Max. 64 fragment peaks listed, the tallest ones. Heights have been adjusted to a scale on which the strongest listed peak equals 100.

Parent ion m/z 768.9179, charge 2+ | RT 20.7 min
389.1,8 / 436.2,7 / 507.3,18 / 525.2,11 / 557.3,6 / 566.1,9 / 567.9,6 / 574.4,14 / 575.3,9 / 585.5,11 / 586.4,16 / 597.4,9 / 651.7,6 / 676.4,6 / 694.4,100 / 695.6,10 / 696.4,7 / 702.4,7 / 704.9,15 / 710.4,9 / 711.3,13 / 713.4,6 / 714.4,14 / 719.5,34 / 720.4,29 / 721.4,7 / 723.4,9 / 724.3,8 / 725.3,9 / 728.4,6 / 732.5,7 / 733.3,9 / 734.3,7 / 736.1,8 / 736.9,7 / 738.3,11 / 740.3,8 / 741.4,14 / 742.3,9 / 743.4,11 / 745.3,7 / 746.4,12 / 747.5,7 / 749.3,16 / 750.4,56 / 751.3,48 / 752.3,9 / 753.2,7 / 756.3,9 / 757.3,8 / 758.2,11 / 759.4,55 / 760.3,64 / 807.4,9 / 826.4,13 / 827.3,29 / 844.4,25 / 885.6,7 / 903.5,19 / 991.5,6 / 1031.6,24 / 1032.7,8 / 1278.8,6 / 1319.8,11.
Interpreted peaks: 389.1 (b4-H2O) | 566.1 (y10(2+)) | 745.3 (b7-H2O) | 746.4 (b7-NH3) | 747.5 (b7-NH3+i) | 760.3 (precursor-H2O(2+)) | 885.6 (y8-H2O) | 903.5 (y8) | 991.5 (b9) | 1031.6 (y9) | 1032.7 (y9+i) | 1319.8 (b12)
Match: SFTAVKEEVKAEAK (99%)
Elemental formula: C68H113N17O23
Calculated mass: 1535.8195 Da
Precursor error: +1.1 ppm
Share of listed intensity explained: 19%
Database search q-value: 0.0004
Species: Chlamydomonas reinhardtii
Measured neutral mass: 1535.821 Da
Order not shown by the fragments: S1-A4, E7-V9, K10-E12, A13-K14

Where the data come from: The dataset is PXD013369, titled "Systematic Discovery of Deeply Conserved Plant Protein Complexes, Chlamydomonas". Sample source (organism): Chlamydomonas reinhardtii. The sample: run type: fraction series; material: whole cells; fraction: 50. Peptides were generated by digestion with trypsin. These are CID spectra. The fragment scans are low resolution (about ±0.5 m/z).